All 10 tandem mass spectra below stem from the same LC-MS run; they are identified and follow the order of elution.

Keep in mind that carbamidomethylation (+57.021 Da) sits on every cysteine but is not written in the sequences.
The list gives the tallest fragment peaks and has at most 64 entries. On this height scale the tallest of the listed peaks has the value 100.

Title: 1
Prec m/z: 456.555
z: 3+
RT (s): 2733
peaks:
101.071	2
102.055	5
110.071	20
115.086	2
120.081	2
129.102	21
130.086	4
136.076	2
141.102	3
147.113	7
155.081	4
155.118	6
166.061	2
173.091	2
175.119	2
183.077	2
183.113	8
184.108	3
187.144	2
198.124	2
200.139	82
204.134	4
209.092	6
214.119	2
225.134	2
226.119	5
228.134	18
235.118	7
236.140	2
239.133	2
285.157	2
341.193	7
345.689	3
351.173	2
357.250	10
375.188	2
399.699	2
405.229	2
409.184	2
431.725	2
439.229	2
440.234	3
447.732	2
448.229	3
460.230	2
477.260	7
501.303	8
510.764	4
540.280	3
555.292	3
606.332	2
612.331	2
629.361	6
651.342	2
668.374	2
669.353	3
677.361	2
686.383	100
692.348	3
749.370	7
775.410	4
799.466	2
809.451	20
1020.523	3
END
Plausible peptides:
1) EAEM[Oxidation]LTAEAMKK, probability 0.90
Modifications: oxidation on M4
Theoretical neutral mass: 1366.6472 Da
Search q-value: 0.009
Protein match: ATP synthase subunit b 1 (atpF1, Q1MKS9)
Location: 83-94
Protein's organism: Rhizobium johnstonii
Fragment annotation: 102.055 a1; 129.102 y1-H2O; 130.086 y1-NH3; 147.113 y1; 173.091 a2; 183.077 b2-H2O; 510.764 y9-H2O^2; 606.332 y5; 677.361 y6; 1020.523 y9-H2O
Probable second peptide in the scan: NIGQGSPLK [z=2] - 228.134 b2; 285.157 b3; 357.250 y3; 501.303 y5; 629.361 y6; 686.383 y7; 799.466 y8

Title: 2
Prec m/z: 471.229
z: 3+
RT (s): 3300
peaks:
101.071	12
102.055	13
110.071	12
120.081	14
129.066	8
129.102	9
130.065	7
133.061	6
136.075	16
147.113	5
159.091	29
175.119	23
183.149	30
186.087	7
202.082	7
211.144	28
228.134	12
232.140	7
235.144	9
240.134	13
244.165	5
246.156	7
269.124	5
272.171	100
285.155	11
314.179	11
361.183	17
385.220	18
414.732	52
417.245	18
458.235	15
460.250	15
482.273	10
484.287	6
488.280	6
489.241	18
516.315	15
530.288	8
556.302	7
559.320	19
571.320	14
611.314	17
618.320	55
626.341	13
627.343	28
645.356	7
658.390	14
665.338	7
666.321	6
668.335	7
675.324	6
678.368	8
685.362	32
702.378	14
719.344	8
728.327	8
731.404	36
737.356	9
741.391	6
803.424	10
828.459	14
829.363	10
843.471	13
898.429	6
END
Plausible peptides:
1) DQAHLTAWQEGR, probability 0.90
Modifications: none
Theoretical neutral mass: 1410.6640 Da
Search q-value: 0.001
Fragment annotation: 101.071 imm Q; 102.055 imm E; 110.071 imm H; 159.091 imm W; 175.119 y1; 232.140 y2; 361.183 y3; 489.241 y4; 666.321 b6; 675.324 y5; 719.344 b7-H2O; 737.356 b7
Probable second peptide in the scan: RIDPETGEVLER [z=3] - 385.220 b3; 417.245 y3; 482.273 b4; 516.315 y4; 611.314 b5; 645.356 y5; 702.378 y6; 803.424 y7; 898.429 b8

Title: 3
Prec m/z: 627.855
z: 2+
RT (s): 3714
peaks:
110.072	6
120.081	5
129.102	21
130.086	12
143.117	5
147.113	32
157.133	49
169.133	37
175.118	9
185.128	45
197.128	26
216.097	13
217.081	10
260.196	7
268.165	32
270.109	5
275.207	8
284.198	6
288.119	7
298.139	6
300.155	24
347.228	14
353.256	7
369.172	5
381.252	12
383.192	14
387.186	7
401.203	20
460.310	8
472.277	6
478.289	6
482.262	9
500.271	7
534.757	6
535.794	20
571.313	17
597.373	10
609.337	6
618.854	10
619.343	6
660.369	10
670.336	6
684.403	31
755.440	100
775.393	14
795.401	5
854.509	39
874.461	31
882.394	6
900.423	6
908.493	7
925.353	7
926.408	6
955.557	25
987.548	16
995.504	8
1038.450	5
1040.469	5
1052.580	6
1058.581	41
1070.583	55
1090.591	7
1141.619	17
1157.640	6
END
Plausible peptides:
1) LADTVASHLSIK, probability 0.99
Modifications: none
Theoretical neutral mass: 1253.6980 Da
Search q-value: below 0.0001
Fragment annotation: 110.072 imm H; 129.102 y1-H2O; 130.086 y1-NH3; 147.113 y1; 157.133 a2; 185.128 b2; 217.081 DT internal; 260.196 y2; 270.109 ADT-H2O internal; 288.119 ADT internal; 300.155 b3; 347.228 y3; 383.192 b4-H2O; 387.186 ADTV internal; 401.203 b4; 460.310 y4; 472.277 a5; 482.262 b5-H2O; 500.271 b5; 535.794 y10^2; 571.313 b6; 597.373 y5; 618.854 prec-H2O^2; 619.343 prec-NH3^2; 684.403 y6; 755.440 y7; 795.401 b8; 854.509 y8; 955.557 y9; 1052.580 y10-H2O; 1070.583 y10; 1090.591 b11-H2O; 1141.619 y11

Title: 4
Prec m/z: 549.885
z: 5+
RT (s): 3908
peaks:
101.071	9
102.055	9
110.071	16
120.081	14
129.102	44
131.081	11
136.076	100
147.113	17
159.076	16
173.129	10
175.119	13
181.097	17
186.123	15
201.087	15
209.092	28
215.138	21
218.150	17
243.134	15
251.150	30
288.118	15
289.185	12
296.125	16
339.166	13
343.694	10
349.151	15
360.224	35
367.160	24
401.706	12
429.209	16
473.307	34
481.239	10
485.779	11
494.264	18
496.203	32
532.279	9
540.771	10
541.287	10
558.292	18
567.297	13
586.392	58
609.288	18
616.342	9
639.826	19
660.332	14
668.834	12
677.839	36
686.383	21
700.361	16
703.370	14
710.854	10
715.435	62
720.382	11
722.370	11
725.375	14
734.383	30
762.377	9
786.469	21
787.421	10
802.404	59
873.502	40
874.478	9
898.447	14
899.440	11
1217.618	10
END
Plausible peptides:
1) LHTELTGERPYGLYQGKPSDNTLR, probability 0.90
Modifications: none
Theoretical neutral mass: 2744.3882 Da
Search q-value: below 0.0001
Fragment annotation: 101.071 imm Q; 102.055 imm E; 110.071 imm H; 136.076 imm Y; 175.119 y1; 186.123 y3-H2O^2; 251.150 b2; 288.118 TGE internal; 349.151 YQG internal; 401.706 y7^2; 481.239 b4; 494.264 y9^2; 558.292 y10^2; 639.826 y11^2; 668.834 b12-H2O^2; 677.839 b12^2; 725.375 b13-H2O^2; 734.383 b13^2; 802.404 y7; 899.440 b16-H2O^2

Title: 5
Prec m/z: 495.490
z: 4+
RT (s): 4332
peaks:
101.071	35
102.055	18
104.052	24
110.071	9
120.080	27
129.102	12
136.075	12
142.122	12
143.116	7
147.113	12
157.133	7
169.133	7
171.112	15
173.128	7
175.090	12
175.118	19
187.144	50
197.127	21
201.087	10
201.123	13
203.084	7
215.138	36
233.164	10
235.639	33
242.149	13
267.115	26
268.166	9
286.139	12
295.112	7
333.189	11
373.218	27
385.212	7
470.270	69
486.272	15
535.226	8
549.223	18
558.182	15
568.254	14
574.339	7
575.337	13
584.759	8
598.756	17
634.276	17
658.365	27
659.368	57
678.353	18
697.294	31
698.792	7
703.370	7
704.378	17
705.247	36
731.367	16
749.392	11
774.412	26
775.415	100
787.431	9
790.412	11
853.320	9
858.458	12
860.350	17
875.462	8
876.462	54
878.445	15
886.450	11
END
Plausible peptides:
1) GGHADYHDPFVAEIPPTR, probability 0.90
Modifications: none
Theoretical neutral mass: 1977.9333 Da
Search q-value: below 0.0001
Fragment annotation: 102.055 imm E; 110.071 imm H; 120.080 imm F; 136.075 imm Y; 175.118 y1; 235.639 y4^2; 373.218 y3; 470.270 y4; 549.223 b10^2; 598.756 b11^2; 634.276 b12^2; 698.792 b13^2; 853.320 b8

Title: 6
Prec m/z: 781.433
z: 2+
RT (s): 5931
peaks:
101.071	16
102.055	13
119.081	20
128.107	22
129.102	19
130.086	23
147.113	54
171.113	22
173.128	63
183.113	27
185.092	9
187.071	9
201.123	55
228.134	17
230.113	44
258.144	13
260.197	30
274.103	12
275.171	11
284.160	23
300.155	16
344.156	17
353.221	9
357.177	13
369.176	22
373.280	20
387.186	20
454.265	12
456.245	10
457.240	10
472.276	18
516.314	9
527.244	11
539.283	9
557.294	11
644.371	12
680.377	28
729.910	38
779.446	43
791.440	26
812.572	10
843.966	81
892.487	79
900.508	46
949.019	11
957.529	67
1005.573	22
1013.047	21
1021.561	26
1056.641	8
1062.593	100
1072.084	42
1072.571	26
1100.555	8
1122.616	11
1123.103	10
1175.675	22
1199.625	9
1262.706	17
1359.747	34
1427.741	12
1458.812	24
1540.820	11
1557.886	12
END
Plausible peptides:
1) LGESLGITFQQIQK, probability 0.99
Modifications: none
Theoretical neutral mass: 1560.8512 Da
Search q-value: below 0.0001
Fragment annotation: 101.071 imm Q; 102.055 imm E; 129.102 y1-H2O; 130.086 y1-NH3; 147.113 y1; 171.113 b2; 258.144 y2-NH3; 274.103 GES internal; 275.171 y2; 300.155 b3; 369.176 b4-H2O; 387.186 b4; 516.314 y4; 539.283 b6-H2O; 557.294 b6; 644.371 y5; 791.440 y6; 892.487 y7; 1005.573 y8; 1062.593 y9; 1175.675 y10; 1262.706 y11
Probable second peptide in the scan: VTTQNLEVVSTDEDRGLILIK [z=3] - 201.123 b2; 260.197 y2; 373.280 y3; 812.572 y7; 1056.641 y9; 1359.747 y12; 1458.812 y13; 1557.886 y14

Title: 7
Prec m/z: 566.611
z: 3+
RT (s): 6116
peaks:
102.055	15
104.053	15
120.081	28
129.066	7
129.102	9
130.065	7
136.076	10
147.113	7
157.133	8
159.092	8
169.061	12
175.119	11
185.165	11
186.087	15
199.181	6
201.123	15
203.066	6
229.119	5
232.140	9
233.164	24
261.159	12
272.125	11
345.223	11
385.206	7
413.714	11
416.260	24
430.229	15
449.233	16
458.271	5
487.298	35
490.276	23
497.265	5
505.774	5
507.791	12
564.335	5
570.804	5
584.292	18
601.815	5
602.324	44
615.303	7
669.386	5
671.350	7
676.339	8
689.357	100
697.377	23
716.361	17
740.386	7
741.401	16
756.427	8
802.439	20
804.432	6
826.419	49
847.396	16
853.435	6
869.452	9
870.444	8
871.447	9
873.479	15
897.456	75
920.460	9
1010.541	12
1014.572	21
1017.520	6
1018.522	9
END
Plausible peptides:
1) AQDFYLIMTNAPGEK, probability 0.90
Modifications: none
Theoretical neutral mass: 1696.8131 Da
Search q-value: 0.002
Fragment annotation: 102.055 imm E; 104.053 imm M; 120.081 imm F; 129.102 y1-H2O; 136.076 imm Y; 147.113 y1; 430.229 y4; 615.303 y6; 716.361 y7; 847.396 y8
Probable second peptide in the scan: RPGWSLEALSDAALGR [z=3] - 175.119 y1; 232.140 y2; 345.223 y3; 416.260 y4; 487.298 y5; 497.265 b4; 584.292 b5; 602.324 y6; 689.357 y7; 697.377 b6; 802.439 y8; 826.419 b7; 873.479 y9; 897.456 b8; 1010.541 b9

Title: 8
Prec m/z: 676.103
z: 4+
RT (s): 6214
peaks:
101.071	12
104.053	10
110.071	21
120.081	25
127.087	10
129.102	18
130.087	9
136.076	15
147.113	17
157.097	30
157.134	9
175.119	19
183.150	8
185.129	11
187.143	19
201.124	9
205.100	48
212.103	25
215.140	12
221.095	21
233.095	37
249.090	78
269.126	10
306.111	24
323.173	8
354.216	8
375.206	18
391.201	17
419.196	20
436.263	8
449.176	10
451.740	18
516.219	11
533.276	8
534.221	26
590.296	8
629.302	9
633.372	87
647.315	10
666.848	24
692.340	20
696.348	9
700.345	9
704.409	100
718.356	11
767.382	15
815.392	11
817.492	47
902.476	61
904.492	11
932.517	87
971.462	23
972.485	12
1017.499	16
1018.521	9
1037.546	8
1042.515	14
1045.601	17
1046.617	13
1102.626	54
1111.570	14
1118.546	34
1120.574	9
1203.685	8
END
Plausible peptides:
1) VGPNLFGVVDRPIASHAGFAYSAPMK, probability 0.90
Modifications: none
Theoretical neutral mass: 2700.3846 Da
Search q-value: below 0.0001
Fragment annotation: 104.053 imm M; 110.071 imm H; 120.081 imm F; 129.102 a2; 130.087 y1-NH3; 136.076 imm Y; 147.113 y1; 157.097 b2; 375.206 y3; 533.276 y5; 590.296 y11^2; 696.348 y6; 767.382 y7; 971.462 y9; 1037.546 y20^2; 1042.515 y10

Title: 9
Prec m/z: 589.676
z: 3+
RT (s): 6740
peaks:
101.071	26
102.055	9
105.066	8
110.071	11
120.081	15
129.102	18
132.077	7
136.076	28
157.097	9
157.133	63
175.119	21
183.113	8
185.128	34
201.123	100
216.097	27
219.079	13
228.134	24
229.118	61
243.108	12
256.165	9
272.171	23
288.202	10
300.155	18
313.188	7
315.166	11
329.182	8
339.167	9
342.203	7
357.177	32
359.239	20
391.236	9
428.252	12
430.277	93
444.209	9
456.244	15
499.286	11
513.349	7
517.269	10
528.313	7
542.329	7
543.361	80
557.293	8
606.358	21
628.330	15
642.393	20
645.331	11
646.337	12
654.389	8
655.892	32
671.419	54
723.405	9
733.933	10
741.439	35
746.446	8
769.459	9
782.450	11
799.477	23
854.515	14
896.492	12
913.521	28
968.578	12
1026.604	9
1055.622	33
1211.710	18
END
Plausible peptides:
1) ALSQVELLNQQIAALR, probability 0.99
Modifications: none
Theoretical neutral mass: 1766.0050 Da
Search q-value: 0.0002
Fragment annotation: 101.071 imm Q; 102.055 imm E; 157.133 a2; 175.119 y1; 185.128 b2; 256.165 IAA internal; 288.202 y2; 313.188 QIA internal; 315.166 SQV internal; 329.182 LSQ internal; 342.203 VEL internal; 359.239 y3; 428.252 LSQV internal; 430.277 y4; 444.209 SQVE internal; 499.286 b5; 543.361 y5; 628.330 b6; 654.389 y6-NH3; 671.419 y6; 723.405 b7-H2O; 782.450 y7-NH3; 799.477 y7; 896.492 y8-NH3; 913.521 y8; 1026.604 y9
Probable second peptide in the scan: DLAGVVGVSNLVELKPR [z=3] - 229.118 b2; 272.171 y2; 300.155 b3; 357.177 b4; 456.244 b5; 513.349 y4; 642.393 y5; 1055.622 y9; 1211.710 y11

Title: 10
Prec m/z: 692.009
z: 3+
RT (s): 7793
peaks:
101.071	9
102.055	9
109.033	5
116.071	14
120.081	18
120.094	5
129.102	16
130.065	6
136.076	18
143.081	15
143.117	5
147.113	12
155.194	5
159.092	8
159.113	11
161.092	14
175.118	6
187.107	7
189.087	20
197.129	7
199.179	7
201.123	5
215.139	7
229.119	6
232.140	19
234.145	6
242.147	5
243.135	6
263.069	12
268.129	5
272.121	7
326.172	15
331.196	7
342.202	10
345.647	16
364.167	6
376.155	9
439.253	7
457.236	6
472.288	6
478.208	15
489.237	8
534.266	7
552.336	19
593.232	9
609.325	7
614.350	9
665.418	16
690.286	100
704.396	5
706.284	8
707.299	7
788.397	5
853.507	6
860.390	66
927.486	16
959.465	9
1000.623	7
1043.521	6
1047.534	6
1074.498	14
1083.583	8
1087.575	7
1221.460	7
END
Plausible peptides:
1) STPIDLLIM[Oxidation]DVGLPDMDGR, probability 0.99
Modifications: oxidation on M9
Theoretical neutral mass: 2073.0122 Da
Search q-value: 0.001
Fragment annotation: 161.092 a2; 175.118 y1; 189.087 b2; 201.123 ID-CO internal; 229.119 ID internal; 232.140 y2; 263.069 M[Oxidation]D internal; 268.129 b3-H2O; 272.121 DVG internal; 326.172 PID internal; 342.202 IDL internal; 345.647 y6^2; 376.155 IM[Oxidation]D internal; 439.253 PIDL internal; 478.208 y4; 489.237 LIM[Oxidation]D internal; 552.336 PIDLL internal; 593.232 y5; 609.325 b6-H2O; 665.418 PIDLLI internal; 690.286 y6; 853.507 b8; 860.390 y8; 959.465 y9; 1074.498 y10

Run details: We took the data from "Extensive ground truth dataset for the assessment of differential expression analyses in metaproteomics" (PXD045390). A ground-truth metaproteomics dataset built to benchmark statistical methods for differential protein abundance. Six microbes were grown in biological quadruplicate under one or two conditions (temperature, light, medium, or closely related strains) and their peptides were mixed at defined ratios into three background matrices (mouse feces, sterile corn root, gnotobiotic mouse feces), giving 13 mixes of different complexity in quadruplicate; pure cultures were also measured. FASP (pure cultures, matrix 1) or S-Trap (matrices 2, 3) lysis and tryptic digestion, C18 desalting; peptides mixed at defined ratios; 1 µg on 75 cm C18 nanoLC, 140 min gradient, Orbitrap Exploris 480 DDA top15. The proteins were cleaved with trypsin. These are HCD spectra acquired on Orbitrap Exploris 480.